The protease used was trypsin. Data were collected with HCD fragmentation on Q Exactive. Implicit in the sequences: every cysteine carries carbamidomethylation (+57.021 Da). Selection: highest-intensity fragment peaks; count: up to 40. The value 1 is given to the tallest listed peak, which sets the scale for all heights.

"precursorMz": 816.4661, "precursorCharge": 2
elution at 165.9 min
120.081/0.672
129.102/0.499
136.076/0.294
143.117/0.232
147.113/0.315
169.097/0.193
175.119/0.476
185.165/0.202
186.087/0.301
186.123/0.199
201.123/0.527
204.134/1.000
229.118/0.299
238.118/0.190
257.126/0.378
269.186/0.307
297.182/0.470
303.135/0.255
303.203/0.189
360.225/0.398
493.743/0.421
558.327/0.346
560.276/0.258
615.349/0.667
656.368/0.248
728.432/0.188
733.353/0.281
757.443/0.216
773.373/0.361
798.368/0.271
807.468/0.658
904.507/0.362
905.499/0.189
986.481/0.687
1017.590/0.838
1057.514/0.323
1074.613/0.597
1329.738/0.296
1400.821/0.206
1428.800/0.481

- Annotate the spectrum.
  147.113 y1; 204.134 y2; 303.203 y3; 360.225 y4; 558.327 y6; 615.349 y7; 728.432 y8; 757.443 b7; 904.507 b8; 1017.590 b9; 1074.613 b10; 1329.738 b13; 1428.800 b14; 129.102 y1-H2O; 186.123 y2-H2O; 656.368 b13-H2O++; 807.468 precursor-H2O++; 120.081 immonium F

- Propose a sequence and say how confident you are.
  RPVGSFLFLGPTGVGK (prob. 0.99)